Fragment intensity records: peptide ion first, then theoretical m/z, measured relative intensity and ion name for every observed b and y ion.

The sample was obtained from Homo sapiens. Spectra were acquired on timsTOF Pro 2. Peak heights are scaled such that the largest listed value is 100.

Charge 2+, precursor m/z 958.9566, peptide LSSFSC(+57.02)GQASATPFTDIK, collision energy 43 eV
375.2238 94 y3
435.2238 60 b4
476.2715 50 y4
720.3926 98 y6
821.4404 100 y7
892.4775 78 y8
938.4036 65 b9
979.5095 9 y9
1050.5466 60 y10
1197.5205 54 b12
1235.6266 44 y12

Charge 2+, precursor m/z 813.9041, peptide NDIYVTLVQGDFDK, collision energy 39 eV
230.0771 58 b2
262.1397 44 y2
343.1612 100 b3
409.2082 49 y3
506.2245 60 b4
581.2566 77 y5
605.2930 62 b5
706.3406 56 b6
709.3151 76 y6
808.3835 65 y7
819.4247 53 b7
921.4677 46 y8
1022.5153 38 y9
1046.5516 32 b9
1103.5731 39 b10
1121.5837 52 y10
1284.6471 35 y11

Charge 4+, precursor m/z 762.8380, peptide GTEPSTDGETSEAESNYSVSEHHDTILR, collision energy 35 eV
385.1718 46 b4
502.3347 42 y4
603.8149 49 y10++
617.3617 76 y5
647.3309 89 y11++
688.2784 65 b7
728.8626 31 y12++
745.2999 34 b8
754.4206 48 y6
785.8840 73 y13++
829.4001 92 y14++
874.3425 45 b9
893.9214 95 y15++
929.4399 23 y16++
975.3901 99 b10
993.9612 100 y17++
1037.4773 54 y18++
1088.0011 60 y19++
1107.5542 46 y9
1262.5020 40 b13

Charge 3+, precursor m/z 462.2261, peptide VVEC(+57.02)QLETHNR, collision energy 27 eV
385.2012 73 y6++
426.2208 35 y3
527.2685 100 y4
529.2458 47 y8++
593.7671 62 y9++
616.2759 42 b5
643.3013 5 y10++
656.3110 65 y5
769.3951 92 y6
897.4537 25 y7
1186.5270 61 y9

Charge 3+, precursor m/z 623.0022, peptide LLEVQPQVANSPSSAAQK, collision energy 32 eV
227.1754 49 b2
275.1714 53 y2
344.6848 54 y7++
346.2085 53 y3
356.2180 57 b3
417.2456 37 y4
455.2864 54 b4
504.2776 29 y5
530.2751 49 y11++
583.3450 93 b5
591.3097 100 y6
594.3044 40 y12++
642.8307 39 y13++
680.3978 53 b6
688.3624 91 y7
756.3943 40 y15++
775.3945 54 y8
808.4564 37 b7
877.4576 11 y17++
889.4374 51 y9
907.5247 38 b8
960.4745 56 y10
978.5619 47 b9
1059.5430 48 y11
1179.6368 18 b11
1284.6543 32 y13

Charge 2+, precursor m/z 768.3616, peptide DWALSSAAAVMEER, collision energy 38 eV
302.1135 69 b2
304.1616 49 y2
373.1506 80 b3
433.2041 29 y3
486.2347 8 b4
564.2446 93 y4
573.2667 21 b5
660.2988 21 b6
663.3130 27 y5
731.3359 30 b7
734.3502 85 y6
802.3730 23 b8
805.3873 54 y7
873.4101 17 b9
876.4244 33 y8
963.4564 19 y9
972.4785 5 b10
1050.4884 100 y10
1103.5190 24 b11
1163.5725 18 y11
1234.6096 12 y12

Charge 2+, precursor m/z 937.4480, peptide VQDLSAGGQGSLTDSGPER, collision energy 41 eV
343.1612 30 b3
401.2143 51 y3
456.2453 39 b4
458.2358 66 y4
543.2773 40 b5
545.2678 45 y5
614.3144 53 b6
660.2947 79 y6
671.3359 35 b7
728.3574 47 b8
761.3424 100 y7
856.4159 27 b9
874.4265 16 y8
961.4585 47 y9
1000.4694 27 b11
1018.4800 67 y10
1146.5386 34 y11
1203.5601 65 y12
1214.6012 4 b13
1260.5815 42 y13
1331.6187 31 y14
1418.6506 27 y15

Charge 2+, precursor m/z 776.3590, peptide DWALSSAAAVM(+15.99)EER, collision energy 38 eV
302.1135 29 b2
304.1616 22 y2
373.1506 100 b3
433.2041 24 y3
486.2347 39 b4
573.2667 19 b5
580.2396 18 y4
679.3079 20 y5
731.3359 8 b7
750.3451 35 y6
802.3730 29 b8
821.3822 18 y7
892.4193 31 y8
979.4513 19 y9
1066.4834 38 y10
1179.5674 13 y11
1250.6045 11 y12

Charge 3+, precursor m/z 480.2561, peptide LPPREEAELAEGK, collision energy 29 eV
333.1768 40 y3
404.2140 13 y4
461.7351 44 b8++
517.2980 24 y5
518.2771 31 b9++
593.3406 28 b5
614.8120 100 y11++
646.3406 36 y6
646.8277 38 b12++
663.3384 49 y12++
717.3777 23 y7
922.4629 18 b8

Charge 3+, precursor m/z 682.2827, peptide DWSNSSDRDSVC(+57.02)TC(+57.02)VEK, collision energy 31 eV
276.1554 36 y2
302.1135 38 b2
389.1456 57 b3
448.2043 43 y7++
535.2545 54 y4
575.7234 33 b10++
590.2205 34 b5
625.2576 32 b11++
627.2843 39 y10++
636.3021 15 y5
728.3138 29 y12++
771.8298 61 y13++
796.3328 56 y6
828.8513 40 y14++
872.3672 100 y15++
895.4012 18 y7
1150.4396 24 b10

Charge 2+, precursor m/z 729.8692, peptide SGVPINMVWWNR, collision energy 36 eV
244.1292 78 b3
661.3205 100 y4
760.3889 41 y5
891.4294 73 y6
984.4971 71 b9
1005.4724 7 y7
1118.5564 42 y8
1215.6091 54 y9

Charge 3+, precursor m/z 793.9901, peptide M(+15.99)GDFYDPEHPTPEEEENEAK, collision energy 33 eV
320.0911 77 b3
630.2228 42 b5
719.3206 41 y6
745.2498 79 b6
875.8738 79 y15++
957.4054 59 y16++
1030.9396 61 y17++
1116.9639 100 y19++